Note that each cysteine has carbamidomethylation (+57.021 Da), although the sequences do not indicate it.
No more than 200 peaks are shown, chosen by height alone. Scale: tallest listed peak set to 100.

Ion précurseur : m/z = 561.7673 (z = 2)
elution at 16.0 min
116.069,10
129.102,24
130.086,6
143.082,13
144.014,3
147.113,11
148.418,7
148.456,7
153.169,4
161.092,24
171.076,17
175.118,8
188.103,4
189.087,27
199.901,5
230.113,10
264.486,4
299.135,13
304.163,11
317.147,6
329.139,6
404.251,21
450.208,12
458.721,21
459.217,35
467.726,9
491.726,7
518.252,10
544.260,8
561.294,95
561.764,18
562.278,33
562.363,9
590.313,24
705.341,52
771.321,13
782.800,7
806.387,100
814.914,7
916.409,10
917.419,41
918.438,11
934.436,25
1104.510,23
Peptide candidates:
1. STQTDADKEK (prob. 99%)
Formula: C44H75N13O21; Calculated monoisotopic mass: 1121.5200 Da; Precursor mass error: +0.0 ppm; Share of listed intensity explained: 61%; Bond coverage: 7 of 9; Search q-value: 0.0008; Precursor neutral mass: 1121.520 Da
Fragment matches: 129.102 = y1-H2O; 130.086 = y1-NH3; 147.113 = y1; 161.092 = a2; 171.076 = b2-H2O; 189.087 = b2; 230.113 = internal-TQ; 299.135 = b3-H2O; 317.147 = b3; 404.251 = y3; 458.721 = y8-H2O²⁺; 459.217 = y8-NH3²⁺; 467.726 = y8²⁺; 518.252 = y9²⁺; 561.764 = parent²⁺; 590.313 = y5; 705.341 = y6; 806.387 = y7; 917.419 = y8-NH3; 934.436 = y8

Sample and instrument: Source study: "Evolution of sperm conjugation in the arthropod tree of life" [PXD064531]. The sample: organism: Cuerna striata; material: spermatostyles (pooled from several males); extract: SDS-PAGE gel slice, in-gel tryptic digest; fraction: gel slice 2. The protease here was trypsin. Analysis was carried out on Orbitrap Fusion Lumos.